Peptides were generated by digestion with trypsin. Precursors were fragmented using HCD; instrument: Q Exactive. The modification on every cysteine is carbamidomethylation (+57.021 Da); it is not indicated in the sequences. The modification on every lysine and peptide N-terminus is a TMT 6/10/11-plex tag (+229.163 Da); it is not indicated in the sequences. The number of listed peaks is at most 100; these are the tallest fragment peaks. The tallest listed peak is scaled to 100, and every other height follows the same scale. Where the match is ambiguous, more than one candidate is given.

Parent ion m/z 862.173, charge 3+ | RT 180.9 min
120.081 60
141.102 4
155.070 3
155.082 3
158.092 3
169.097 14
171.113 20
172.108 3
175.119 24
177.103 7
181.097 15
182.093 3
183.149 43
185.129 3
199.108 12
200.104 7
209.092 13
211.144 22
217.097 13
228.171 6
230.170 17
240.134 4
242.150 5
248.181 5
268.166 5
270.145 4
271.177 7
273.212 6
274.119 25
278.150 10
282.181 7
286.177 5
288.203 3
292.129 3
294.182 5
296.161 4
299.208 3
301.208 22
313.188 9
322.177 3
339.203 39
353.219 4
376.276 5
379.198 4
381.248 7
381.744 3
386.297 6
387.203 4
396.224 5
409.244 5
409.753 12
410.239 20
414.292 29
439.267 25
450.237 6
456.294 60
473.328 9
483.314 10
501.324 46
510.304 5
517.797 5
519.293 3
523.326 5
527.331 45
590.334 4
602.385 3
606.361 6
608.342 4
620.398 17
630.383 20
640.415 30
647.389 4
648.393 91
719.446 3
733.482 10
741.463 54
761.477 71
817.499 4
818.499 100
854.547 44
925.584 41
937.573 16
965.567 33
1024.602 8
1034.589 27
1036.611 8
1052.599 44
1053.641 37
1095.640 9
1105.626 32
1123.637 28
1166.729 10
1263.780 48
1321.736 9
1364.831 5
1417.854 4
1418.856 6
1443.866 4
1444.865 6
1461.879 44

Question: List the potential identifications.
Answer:
  ALSFLGFSAPTPIQALTLAPAIR - 0.99

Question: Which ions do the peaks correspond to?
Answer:
m/z 818.499: b6
m/z 648.393: b4
m/z 761.477: b5
m/z 456.294: y4
m/z 120.081: immonium F
m/z 741.463: y7
m/z 1263.780: y12
m/z 501.324: b3
m/z 527.331: y5
m/z 1052.599: b8
m/z 1461.879: y14
m/z 854.547: y8
m/z 183.149: internal-PI-CO
m/z 925.584: y9
m/z 339.203: internal-PIQ
m/z 1053.641: y10
m/z 965.567: b7
m/z 1105.626: b9-H2O
m/z 640.415: y6
m/z 414.292: b2
m/z 1123.637: b9
m/z 1034.589: b8-H2O
m/z 439.267: y4-NH3
m/z 274.119: internal-GFS-H2O
m/z 175.119: y1
m/z 211.144: internal-PI
m/z 301.208: b1
m/z 171.113: internal-LG
m/z 410.239: internal-PIQA
m/z 630.383: b4-H2O
m/z 620.398: a4
m/z 230.170: tag ion
m/z 937.573: a7
m/z 181.097: internal-PT-H2O
m/z 169.097: internal-AP
m/z 199.108: internal-PT
m/z 483.314: b3-H2O
m/z 278.150: internal-PTP-H2O
m/z 1166.729: y11
m/z 733.482: a5
m/z 1321.736: b11
m/z 473.328: a3
m/z 313.188: internal-IQA
m/z 1095.640: a9
m/z 1024.602: a8
m/z 1036.611: y10-NH3
m/z 200.104: internal-QA
m/z 282.181: internal-LAP
m/z 271.177: y2-NH3
m/z 273.212: a1
m/z 386.297: a2
m/z 1444.865: y14-NH3
m/z 409.244: internal-PTPI
m/z 523.326: internal-PIQAL
m/z 1364.831: y13
m/z 286.177: internal-ALT
m/z 268.166: internal-ALT-H2O
m/z 242.150: internal-IQ
m/z 510.304: y5-NH3
m/z 296.161: internal-PTP
m/z 353.219: internal-LAPA
m/z 1443.866: y14-H2O
m/z 240.134: internal-APA
m/z 270.145: internal-APT
m/z 608.342: internal-PTPIQA
m/z 141.102: internal-AP-CO
m/z 288.203: y2
m/z 172.108: internal-QA-CO
m/z 292.129: internal-GFS
m/z 158.092: y1-NH3
m/z 185.129: internal-AL

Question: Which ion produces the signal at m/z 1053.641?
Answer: The annotation at m/z 1053.641 is y10, which stands for the last 10 residues (QALTLAPAIR), charge 1+.

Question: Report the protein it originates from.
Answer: ATP-dependent RNA helicase DDX24 (DDX24, Q9GZR7), residues 206 to 228.

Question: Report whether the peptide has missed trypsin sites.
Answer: No.